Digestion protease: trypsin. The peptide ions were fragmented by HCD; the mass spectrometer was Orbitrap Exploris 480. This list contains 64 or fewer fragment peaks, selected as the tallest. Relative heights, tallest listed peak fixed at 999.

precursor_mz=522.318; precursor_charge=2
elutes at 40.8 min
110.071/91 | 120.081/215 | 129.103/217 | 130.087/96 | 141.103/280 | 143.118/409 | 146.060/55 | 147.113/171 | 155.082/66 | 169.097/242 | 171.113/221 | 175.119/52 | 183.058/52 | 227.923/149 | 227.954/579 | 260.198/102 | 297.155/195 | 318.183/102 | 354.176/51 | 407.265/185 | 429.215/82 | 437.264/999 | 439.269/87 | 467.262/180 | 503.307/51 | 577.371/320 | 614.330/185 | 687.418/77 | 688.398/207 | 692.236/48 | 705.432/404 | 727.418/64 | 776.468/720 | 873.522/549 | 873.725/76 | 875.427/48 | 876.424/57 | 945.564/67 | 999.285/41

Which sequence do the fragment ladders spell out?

The precursor is at m/z 522.318, its charge is 2+, and its neutral mass is 1042.621 Da.

y ions: C-terminus first, starting mass water plus a proton (19.018):
y1 147.113: +128.095 = K
y2 260.198: +113.085 = L/I
y3 407.265: +147.067 = F
y5 577.371: +170.106 = tentatively A + V, or G + L/I, order unknown
y6 705.432: +128.061 = Q
y7 776.468: +71.036 = A
y8 873.522: +97.054 = P
Difference between MH+ and the last y ion: 170.11 = tentatively A + V, or G + L/I, order unknown

Series: b; read from: N-terminus; start: a proton (1.007):
b2 171.113: +170.106 = tentatively A + V, or G + L/I, order unknown
b 467.262: +296.149 = a stretch that the mass alone does not identify

Combined: [170.106]PAQ[170.106]FLK. These steps give only the mass of each gap. Any L could be I.

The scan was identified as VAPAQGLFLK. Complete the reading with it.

- VA: calculated 170.106, observed 170.106
- GL: calculated 170.106, observed 170.106
Calculated mass 1042.618 Da; observed 1042.621 Da.

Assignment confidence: 99%
Peak labels: 147.113 [y1], 260.198 [y2], 407.265 [y3], 577.371 [y5], 705.432 [y6], 776.468 [y7], 873.522 [y8], 437.264 [y8++], 171.113 [b2], 467.262 [b5], 129.103 [y1-H2O], 130.087 [y1-NH3], 688.398 [y6-NH3], 143.118 [a2], 439.269 [a5], 141.103 [int AP-CO], 169.097 [int AP], 297.155 [int PAQ], 318.183 [int GLF], 354.176 [int PAQG], 614.330 [int PAQGLF], 120.081 [imm F]